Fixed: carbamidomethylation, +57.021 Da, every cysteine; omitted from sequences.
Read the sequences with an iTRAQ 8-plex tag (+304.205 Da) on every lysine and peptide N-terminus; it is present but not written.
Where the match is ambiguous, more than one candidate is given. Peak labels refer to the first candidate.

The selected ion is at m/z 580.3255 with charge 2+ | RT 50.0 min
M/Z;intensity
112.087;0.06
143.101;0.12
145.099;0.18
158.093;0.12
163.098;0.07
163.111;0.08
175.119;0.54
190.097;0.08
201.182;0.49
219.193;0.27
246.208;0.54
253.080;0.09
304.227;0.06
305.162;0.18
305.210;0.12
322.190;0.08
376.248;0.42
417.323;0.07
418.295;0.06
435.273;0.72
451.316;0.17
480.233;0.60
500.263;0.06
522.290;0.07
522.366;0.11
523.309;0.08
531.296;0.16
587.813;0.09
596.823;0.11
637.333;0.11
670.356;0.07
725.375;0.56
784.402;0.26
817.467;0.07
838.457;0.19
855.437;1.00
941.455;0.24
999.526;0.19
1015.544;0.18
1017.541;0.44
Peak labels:
| m/z | ion |
|---|---|
| 175.119 | y1 +R |
| 322.190 | y2 +F |
| 435.273 | y3 +L |
| 637.333 | y5 +SD |
| 784.402 | y6 +F |
| 376.248 | b1 +A |
| 523.309 | b2 +F |
| 725.375 | b4 +SD |
| 838.457 | b5 +L |
| 158.093 | y1-NH3 |
| 305.162 | y2-NH3 |
| 112.087 | imm(R-NH3) |
Likeliest peptide: AFSDLFR
Confidence in the match: 98%
Monoisotopic mass: 1158.6340 Da | Error: +2.1 ppm | Intensity explained: 36% | Peptide ends: one end was not made by the enzyme | Stretches of unproven order: S3-D4

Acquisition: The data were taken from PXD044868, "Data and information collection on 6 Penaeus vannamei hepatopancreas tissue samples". Material from Penaeus vannamei was analysed. Protease: trypsin. Acquisition was done on Q Exactive HF.